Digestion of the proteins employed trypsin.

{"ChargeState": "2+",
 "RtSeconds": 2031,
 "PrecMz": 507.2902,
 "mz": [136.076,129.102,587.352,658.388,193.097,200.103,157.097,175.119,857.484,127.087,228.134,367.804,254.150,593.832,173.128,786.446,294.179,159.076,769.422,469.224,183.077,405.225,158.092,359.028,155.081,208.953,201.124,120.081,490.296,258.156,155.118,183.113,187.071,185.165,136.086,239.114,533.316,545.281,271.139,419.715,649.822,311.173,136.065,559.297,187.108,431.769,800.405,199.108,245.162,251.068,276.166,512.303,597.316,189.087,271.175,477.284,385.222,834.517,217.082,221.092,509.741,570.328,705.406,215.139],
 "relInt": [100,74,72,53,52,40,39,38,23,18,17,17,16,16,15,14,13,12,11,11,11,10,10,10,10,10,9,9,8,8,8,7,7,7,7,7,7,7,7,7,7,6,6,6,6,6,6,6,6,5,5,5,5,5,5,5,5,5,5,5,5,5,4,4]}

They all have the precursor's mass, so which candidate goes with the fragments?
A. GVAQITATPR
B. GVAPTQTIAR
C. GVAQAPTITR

C. Looking at matched b and y ions, we get 7 for A, 5 for B and 10 for C.

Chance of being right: 0.99
Ions assigned: 129.102: a2, 157.097: b2, 158.092: y1-NH3, 175.119: y1, 199.108: internal-PT, 200.103: internal-AQ, 215.139: internal-TI, 228.134: b3, 258.156: y2-H2O, 271.139: internal-AQA, 276.166: y2, 294.179: y5++, 490.296: y4, 570.328: y5-NH3, 587.352: y5, 658.388: y6, 769.422: y7-NH3, 786.446: y7, 857.484: y8